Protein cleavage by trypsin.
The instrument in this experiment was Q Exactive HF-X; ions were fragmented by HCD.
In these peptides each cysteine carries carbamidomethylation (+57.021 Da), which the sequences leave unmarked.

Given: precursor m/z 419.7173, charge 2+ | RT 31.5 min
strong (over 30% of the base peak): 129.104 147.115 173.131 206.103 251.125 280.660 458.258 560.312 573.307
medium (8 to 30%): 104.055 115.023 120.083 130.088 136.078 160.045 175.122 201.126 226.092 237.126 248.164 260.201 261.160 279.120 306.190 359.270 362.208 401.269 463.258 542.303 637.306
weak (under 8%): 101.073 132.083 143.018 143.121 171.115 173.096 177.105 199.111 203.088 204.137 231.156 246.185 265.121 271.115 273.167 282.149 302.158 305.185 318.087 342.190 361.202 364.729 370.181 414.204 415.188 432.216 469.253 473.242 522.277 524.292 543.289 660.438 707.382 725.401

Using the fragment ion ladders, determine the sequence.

Precursor record: m/z 419.7173 | charge 2+ | neutral mass 837.420 Da.

The y-ion series, read from the C-terminus, with a start of 19.018 (water plus a proton):
y1 147.115: +128.097 = K
y2 261.160: +114.045 = N
y3 362.208: +101.048 = T
y4 463.258: +101.050 = T
y5 560.312: +97.054 = P
y6 707.382: +147.070 = F
Going from the last y ion to the whole peptide (MH+): 131.05 = M

Sequence matched: MFPTTNK (theoretical mass 837.405 Da).

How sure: confident
Ions assigned:
- 104.06: Imm-M
- 120.08: Imm-F
- 129.10: y1-H2O
- 130.09: y1-NH3
- 147.12: y1
- 171.12: internal PT-CO
- 199.11: internal PT
- 251.13: a2
- 261.16: y2
- 279.12: b2
- 280.66: y5++
- 362.21: y3
- 414.20: internal PTTN
- 463.26: y4
- 542.30: y5-H2O
- 543.29: y5-NH3
- 560.31: y5
- 707.38: y6